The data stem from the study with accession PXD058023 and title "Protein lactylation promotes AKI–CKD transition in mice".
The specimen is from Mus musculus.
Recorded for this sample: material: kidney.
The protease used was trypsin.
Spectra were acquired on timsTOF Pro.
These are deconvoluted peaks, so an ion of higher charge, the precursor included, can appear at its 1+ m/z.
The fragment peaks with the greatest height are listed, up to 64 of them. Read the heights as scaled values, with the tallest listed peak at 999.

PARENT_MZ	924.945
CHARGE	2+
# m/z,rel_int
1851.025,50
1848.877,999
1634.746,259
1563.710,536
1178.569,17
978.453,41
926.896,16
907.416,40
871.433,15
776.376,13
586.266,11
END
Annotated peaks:
y7: 776.376
y8: 907.416
y9: 978.453
y10: 1178.569
y13: 1563.710
y14: 1634.746
b7: 871.433
p: 1848.877
int(PC[Carbamidomethyl]QK[Lactyl]): 586.266
Top candidate: TIAPC[Carbamidomethyl]QK[Lactyl]AMQDAEVSK (low, 40%)